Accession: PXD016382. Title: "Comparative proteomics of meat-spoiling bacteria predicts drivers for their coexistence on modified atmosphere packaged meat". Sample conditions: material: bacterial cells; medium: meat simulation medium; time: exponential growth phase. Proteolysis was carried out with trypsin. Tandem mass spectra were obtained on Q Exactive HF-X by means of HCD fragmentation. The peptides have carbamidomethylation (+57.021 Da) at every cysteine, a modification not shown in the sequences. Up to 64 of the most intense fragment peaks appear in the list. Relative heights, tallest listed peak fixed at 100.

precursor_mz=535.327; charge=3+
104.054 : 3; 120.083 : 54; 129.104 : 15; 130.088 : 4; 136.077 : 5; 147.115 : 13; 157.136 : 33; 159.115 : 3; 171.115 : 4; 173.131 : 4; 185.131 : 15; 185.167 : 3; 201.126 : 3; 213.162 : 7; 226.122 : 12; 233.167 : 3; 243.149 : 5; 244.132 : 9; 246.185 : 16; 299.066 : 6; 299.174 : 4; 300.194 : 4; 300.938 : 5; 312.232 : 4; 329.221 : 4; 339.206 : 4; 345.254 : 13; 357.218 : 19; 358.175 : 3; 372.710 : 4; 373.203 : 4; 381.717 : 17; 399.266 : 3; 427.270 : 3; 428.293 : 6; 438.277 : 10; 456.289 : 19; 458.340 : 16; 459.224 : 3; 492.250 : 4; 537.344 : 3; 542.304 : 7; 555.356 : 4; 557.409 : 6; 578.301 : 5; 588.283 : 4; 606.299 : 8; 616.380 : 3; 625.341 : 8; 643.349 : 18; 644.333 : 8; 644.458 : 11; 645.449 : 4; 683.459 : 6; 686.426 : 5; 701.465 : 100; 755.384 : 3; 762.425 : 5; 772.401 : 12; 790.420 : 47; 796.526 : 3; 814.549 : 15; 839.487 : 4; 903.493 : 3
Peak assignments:
147.115 → y1
246.185 → y2
345.254 → y3
173.131 → y3++
458.340 → y4
557.409 → y5
701.465 → y7
814.549 → y8
185.131 → b2
299.174 → b3
427.270 → b4
542.304 → b5
643.349 → b6
790.420 → b7
129.104 → y1-H2O
130.088 → y1-NH3
683.459 → y7-H2O
399.266 → y8-NH3++
625.341 → b6-H2O
157.136 → a2
762.425 → a7
171.115 → internal-IG
185.167 → internal-VL-CO
213.162 → internal-VL
243.149 → internal-NK
244.132 → internal-KD
300.194 → internal-SVL
312.232 → internal-VLV
357.218 → internal-IGSV
358.175 → internal-NKD
459.224 → internal-NKDT
492.250 → internal-KDTF
120.083 → imm F
Call: ALNKDTFIGSVLVVK
Chance of being right: 99%
Calculated mass: 1602.9345 Da
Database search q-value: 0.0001
Species: Carnobacterium maltaromaticum
Residues whose order the peaks leave open: A1-L2, G9-S10